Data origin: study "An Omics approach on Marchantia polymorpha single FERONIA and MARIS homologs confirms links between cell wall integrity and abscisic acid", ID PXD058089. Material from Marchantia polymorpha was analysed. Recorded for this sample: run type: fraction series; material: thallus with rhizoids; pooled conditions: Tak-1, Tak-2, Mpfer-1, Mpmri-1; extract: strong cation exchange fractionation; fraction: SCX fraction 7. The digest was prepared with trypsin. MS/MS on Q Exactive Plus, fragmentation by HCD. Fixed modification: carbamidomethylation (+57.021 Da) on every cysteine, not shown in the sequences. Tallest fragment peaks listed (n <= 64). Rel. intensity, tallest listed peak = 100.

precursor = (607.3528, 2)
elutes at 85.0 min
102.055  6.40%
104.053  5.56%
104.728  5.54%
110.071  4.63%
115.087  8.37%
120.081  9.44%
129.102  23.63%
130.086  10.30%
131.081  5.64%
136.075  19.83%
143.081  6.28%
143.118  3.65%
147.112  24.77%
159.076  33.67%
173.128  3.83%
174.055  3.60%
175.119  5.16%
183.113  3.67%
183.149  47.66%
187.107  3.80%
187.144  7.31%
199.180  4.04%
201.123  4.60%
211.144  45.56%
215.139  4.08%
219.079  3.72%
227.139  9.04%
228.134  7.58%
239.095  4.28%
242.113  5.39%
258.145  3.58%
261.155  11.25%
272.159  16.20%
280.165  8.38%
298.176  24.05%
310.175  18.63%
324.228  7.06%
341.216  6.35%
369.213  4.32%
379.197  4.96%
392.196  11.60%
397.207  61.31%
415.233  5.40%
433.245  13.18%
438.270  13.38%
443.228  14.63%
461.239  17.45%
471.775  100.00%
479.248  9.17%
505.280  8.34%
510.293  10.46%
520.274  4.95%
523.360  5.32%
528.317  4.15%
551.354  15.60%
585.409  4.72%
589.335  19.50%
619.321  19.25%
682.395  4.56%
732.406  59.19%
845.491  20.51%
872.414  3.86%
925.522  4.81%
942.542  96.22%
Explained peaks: imm(M) = 104.05 | y1-18 = 129.10 | y1-17 = 130.09 | a2 = 131.08 | y1 = 147.11 | b2 = 159.08 | int. LP-28 = 183.15 | int. LP = 211.14 | int. IN = 228.13 | y2 = 261.16 | b3 = 272.16 | int. LPI = 324.23 | a4 = 341.22 | b4 = 369.21 | y3 = 392.20 | int. PIIN = 438.27 | y8^2 = 471.78 | y4 = 505.28 | y9^2 = 528.32 | int. PIINI = 551.35 | y5 = 619.32 | int. PIINIM = 682.40 | y6 = 732.41 | y7 = 845.49 | y8-17 = 925.52 | y8 = 942.54
Rank 1: TGLPIINIMNK
Est. probability: 0.99
Alternatives: nothing close
Error: +0.8 ppm; Matched intensity: 63%; Cleavages seen: 9 of 10; Source protein: valine--tRNA ligase (AXG93_723s1110, A0A176VBH3); Protein's organism: Marchantia polymorpha; Observed mass: 1212.691 Da